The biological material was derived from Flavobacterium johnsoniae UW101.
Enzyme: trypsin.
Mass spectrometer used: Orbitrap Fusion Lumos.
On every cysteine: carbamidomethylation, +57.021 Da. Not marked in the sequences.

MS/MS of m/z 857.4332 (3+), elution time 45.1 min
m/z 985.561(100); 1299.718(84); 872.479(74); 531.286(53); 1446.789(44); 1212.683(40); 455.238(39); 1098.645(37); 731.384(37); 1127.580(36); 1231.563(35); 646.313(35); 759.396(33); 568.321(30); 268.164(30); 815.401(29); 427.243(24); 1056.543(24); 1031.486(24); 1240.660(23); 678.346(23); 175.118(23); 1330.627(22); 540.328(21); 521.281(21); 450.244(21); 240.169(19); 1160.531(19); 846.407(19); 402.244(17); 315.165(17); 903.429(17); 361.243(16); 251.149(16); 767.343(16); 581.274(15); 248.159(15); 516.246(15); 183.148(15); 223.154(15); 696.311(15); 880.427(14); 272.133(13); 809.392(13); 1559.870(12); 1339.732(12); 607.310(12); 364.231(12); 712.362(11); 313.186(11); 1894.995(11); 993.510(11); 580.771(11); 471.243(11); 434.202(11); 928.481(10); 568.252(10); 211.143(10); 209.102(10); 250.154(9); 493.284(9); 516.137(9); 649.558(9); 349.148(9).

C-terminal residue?
K, lysine.

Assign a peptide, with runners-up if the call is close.
GFLHLYN(deam)GQEAVLAGALHAMDLTK
ID confidence: 0.98

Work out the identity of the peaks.
b4+ = 455.238, b6+ = 731.384, y11+ = 1127.580, b11+ = 1231.563, b5+ = 568.321, y7+ = 815.401, a4+ = 427.243, y10+ = 1056.543, b9+ = 1031.486, y12+ = 1240.660, y6+ = 678.346, b12+ = 1330.627, a5+ = 540.328, b10+ = 1160.531, b7+ = 846.407, b8+ = 903.429, y3+ = 361.243, b10++ 13C = 581.274, y2+ = 248.159, b9++ = 516.246, y13+ = 1339.732, y5+ = 607.310, internal LHL = 364.231, internal LAGA = 313.186, b10++ = 580.771, y8+ = 928.481

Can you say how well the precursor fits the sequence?
Calculated m/z 857.4406 implies an error of -8.6 ppm.

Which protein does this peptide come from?
Pyruvate dehydrogenase E1 component subunit alpha (pdhA, A5FJN8), residues 37 to 60.